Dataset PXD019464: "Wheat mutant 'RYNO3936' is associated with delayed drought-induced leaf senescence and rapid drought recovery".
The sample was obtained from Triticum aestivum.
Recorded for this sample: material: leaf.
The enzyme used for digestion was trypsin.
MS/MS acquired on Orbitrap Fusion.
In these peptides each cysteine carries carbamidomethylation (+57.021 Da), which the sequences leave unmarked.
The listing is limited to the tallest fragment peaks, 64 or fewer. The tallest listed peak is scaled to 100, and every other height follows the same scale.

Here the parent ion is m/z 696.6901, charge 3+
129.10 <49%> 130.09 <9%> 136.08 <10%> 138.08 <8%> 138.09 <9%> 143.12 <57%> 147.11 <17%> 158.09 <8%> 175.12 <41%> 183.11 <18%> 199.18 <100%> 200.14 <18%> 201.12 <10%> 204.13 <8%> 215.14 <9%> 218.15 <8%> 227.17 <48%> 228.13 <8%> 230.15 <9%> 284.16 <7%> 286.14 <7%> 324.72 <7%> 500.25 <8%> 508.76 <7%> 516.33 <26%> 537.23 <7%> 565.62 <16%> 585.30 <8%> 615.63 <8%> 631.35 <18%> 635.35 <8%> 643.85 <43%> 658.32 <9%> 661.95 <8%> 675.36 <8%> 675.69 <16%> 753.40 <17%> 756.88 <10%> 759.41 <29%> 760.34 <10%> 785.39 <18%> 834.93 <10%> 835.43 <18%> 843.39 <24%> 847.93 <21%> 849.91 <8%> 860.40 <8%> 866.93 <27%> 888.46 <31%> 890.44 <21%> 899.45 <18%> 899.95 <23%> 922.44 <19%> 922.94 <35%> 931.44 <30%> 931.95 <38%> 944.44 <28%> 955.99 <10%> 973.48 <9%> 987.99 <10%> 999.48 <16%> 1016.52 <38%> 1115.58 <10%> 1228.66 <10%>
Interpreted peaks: [(175.12, "y1"), (516.33, "y4"), (631.35, "y5"), (759.41, "y6"), (888.46, "y7"), (1016.52, "y8"), (508.76, "y8(2+)"), (1115.58, "y9"), (1228.66, "y10"), (756.88, "y12(2+)"), (785.39, "y13(2+)"), (866.93, "y14(2+)"), (931.44, "y15(2+)"), (987.99, "y16(2+)"), (227.17, "b2"), (860.40, "b7"), (973.48, "b8"), (158.09, "y1-NH3"), (999.48, "y8-NH3"), (500.25, "y8-NH3(2+)"), (753.40, "y13-CH4SO(2+)"), (834.93, "y14-CH4SO(2+)"), (899.45, "y15-CH4SO(2+)"), (922.44, "y15-H2O(2+)"), (922.94, "y15-NH3(2+)"), (955.99, "y16-CH4SO(2+)"), (199.18, "a2"), (675.36, "precursor-CH4SO(3+)"), (200.14, "VQ-CO internal"), (228.13, "VQ internal"), (136.08, "Y immonium"), (675.69, "precursor-CH4SO(3+) M+1"), (835.43, "y14-CH4SO(2+) M+1"), (899.95, "y15-CH4SO(2+) M+1"), (931.95, "y15(2+) M+1")]
Best match: LLEYGHM[+15.9949]LVQEQDNVKR
Est. probability: 98%
Modifications: oxidation on M7
Chemical formula: C90H146N26O29S
Error: +0.7 ppm
Share of listed intensity explained: 62%
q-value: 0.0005
Residues whose order the peaks leave open: H6-M7, N14-K16